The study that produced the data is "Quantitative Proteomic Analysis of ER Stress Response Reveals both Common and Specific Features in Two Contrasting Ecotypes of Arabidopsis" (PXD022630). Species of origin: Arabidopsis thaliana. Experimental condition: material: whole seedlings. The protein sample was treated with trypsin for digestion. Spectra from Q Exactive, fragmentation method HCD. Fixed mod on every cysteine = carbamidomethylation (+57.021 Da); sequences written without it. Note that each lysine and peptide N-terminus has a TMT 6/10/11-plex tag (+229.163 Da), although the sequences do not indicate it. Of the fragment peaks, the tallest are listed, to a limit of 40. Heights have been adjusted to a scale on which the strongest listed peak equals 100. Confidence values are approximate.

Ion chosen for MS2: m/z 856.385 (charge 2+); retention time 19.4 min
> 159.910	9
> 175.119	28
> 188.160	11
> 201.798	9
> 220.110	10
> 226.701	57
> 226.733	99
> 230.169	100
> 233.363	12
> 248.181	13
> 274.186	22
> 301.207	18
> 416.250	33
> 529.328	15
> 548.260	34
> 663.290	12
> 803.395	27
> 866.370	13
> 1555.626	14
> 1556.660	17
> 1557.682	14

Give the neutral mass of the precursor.
It comes to 1710.755 Da, via (m/z − 1.00728) × 2.

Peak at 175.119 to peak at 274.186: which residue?
Gap of 99.067 observed, consistent with residue mass 99.068 for valine (V).

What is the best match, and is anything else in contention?
WLTSCGDDNCVR
Posterior probability: 99%

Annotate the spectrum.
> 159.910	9 ?
> 175.119	28 y1
> 188.160	11 ?
> 201.798	9 ?
> 220.110	10 ?
> 226.701	57 ?
> 226.733	99 ?
> 230.169	100 whole tag
> 233.363	12 ?
> 248.181	13 ?
> 274.186	22 y2
> 301.207	18 ?
> 416.250	33 b1
> 529.328	15 b2
> 548.260	34 y4
> 663.290	12 y5
> 803.395	27 ?
> 866.370	13 ?
> 1555.626	14 ?
> 1556.660	17 ?
> 1557.682	14 ?